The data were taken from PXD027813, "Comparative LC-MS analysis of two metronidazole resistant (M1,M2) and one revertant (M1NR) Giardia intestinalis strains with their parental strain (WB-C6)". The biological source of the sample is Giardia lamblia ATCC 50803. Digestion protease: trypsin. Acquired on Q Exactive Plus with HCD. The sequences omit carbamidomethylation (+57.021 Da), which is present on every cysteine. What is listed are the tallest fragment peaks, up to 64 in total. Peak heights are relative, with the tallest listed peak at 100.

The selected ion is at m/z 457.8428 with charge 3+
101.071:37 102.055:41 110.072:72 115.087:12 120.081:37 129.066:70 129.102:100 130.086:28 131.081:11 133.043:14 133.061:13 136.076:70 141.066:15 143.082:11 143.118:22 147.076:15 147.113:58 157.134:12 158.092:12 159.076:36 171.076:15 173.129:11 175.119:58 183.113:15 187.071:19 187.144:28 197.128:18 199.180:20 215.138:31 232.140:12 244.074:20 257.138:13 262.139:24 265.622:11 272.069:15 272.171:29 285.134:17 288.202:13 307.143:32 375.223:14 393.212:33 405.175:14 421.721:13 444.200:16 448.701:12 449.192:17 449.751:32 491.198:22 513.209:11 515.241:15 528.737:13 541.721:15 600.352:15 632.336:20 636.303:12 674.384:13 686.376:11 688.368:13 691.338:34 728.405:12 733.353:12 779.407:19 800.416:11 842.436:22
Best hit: ECTGDFM[Oxidation]AHCK
Certainty: almost certain, 99%
Modified residues: oxidation on M7; Formula: C54H82N16O20S3; Theoretical neutral mass: 1370.5053 Da; Precursor mass error: +0.9 ppm; Share of listed intensity explained: 32%; Backbone bonds with an ion: 7 of 10; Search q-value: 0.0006; Neutral mass: 1370.507 Da; Order taken from the database: E1-C2, G4-D5, F6-M7
Peak identities:
101.071 37 ?
102.055 41 a1+
110.072 72 immonium H
115.087 12 ?
120.081 37 immonium F
129.066 70 ?
129.102 100 y1-H2O+
130.086 28 y1-NH3+
131.081 11 ?
133.043 14 immonium C(cam)
133.061 13 ?
136.076 70 ?
141.066 15 ?
143.082 11 ?
143.118 22 ?
147.076 15 ?
147.113 58 y1+
157.134 12 ?
158.092 12 ?
159.076 36 ?
171.076 15 ?
173.129 11 ?
175.119 58 ?
183.113 15 ?
187.071 19 ?
187.144 28 ?
197.128 18 ?
199.180 20 ?
215.138 31 ?
232.140 12 ?
244.074 20 ?
257.138 13 ?
262.139 24 ?
265.622 11 ?
272.069 15 b2-H2O+
272.171 29 ?
285.134 17 ?
288.202 13 ?
307.143 32 y2+
375.223 14 ?
393.212 33 ?
405.175 14 y6++
421.721 13 ?
444.200 16 y3+
448.701 12 ?
449.192 17 ?
449.751 32 ?
491.198 22 y8++
513.209 11 ?
515.241 15 y4+
528.737 13 ?
541.721 15 y9++
600.352 15 ?
632.336 20 ?
636.303 12 ?
674.384 13 ?
686.376 11 ?
688.368 13 ?
691.338 34 ?
728.405 12 ?
733.353 12 ?
779.407 19 ?
800.416 11 ?
842.436 22 ?